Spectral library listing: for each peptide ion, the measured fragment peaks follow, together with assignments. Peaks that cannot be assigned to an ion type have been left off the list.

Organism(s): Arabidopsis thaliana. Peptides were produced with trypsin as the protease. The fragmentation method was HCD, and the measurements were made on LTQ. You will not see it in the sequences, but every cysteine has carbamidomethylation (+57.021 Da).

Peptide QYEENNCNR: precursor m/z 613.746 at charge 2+
101.071	10	a1
102.055	36	immonium E
112.087	6	immonium R-17
136.076	23	immonium Y
175.119	30	y1
264.134	35	a2
272.134	6	y2-17
274.119	22	b2-18
275.101	22	b2-17
289.161	13	y2
292.129	8	b2
403.161	8	b3-18
404.149	11	b3-17
449.191	18	y3
563.233	25	y4
604.741	100	precursor-18^2+
660.253	11	y5-17
677.277	46	y5
788.315	6	y6-18
789.298	12	y6-17
806.320	40	y6
917.354	9	y7-18
918.339	9	y7-17
935.363	50	y7
Match confidence: 99%